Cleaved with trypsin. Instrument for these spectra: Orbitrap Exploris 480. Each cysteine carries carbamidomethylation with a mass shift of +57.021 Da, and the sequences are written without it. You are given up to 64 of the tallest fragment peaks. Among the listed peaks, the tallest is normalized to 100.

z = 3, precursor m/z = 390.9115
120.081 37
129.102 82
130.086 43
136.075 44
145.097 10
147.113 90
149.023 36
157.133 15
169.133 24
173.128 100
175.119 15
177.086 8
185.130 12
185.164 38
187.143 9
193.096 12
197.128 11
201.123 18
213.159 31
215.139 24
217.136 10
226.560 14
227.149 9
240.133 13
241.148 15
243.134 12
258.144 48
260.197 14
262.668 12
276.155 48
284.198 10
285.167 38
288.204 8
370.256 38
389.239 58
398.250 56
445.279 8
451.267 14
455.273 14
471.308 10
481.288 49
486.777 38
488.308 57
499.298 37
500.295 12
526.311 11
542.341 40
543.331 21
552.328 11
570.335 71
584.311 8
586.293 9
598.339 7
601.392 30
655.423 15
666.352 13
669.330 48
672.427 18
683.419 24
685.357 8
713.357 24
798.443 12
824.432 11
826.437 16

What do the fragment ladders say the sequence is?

Since the precursor at m/z 390.9115 has charge 3+, its neutral mass is 1169.713 Da.

y series, C-terminal end first, starting from the mass of water plus a proton (19.018):
y1 147.113: +128.095 = K
y2 276.155: +129.042 = E
y3 389.239: +113.084 = L/I
y4 488.308: +99.069 = V
y5 601.392: +113.084 = L/I
y6 672.427: +71.035 = A
Step from the last y ion to MH+: 498.29 = a stretch that the mass alone does not identify

b ions, from the N-terminus, starting at a proton (1.007):
b? 285.167: +284.160 = a gap (could be Q + R, in either order)
b? 398.250: +113.083 = L/I
b? 499.298: +101.048 = T
b? 570.335: +71.037 = A
b? 683.419: +113.084 = L/I

Combined: <gap 284.160>LTALVLEK. These steps give only the mass of each gap. I and L are not distinguished.

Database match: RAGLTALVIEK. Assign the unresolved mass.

RAG accounts for the 284.160 gap (calc. 284.160).
The whole peptide comes to 1169.713 Da, against 1169.713 measured.

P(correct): 99%
Ions assigned:
129.102 → y1-18
130.086 → y1-17
147.113 → y1
157.133 → int. AL-28
185.130 → int. AL
185.164 → int. LV-28
187.143 → int. LT-28
197.128 → int. LT-18
213.159 → int. LV
215.139 → int. LT
241.148 → b5-18(2+)
243.134 → int. IE
258.144 → y2-18
276.155 → y2
284.198 → int. ALV
285.167 → b3
370.256 → a4
389.239 → y3
398.250 → b4
481.288 → b5-18
488.308 → y4
499.298 → b5
542.341 → a6
552.328 → b6-18
570.335 → b6
601.392 → y5
655.423 → a7
672.427 → y6
683.419 → b7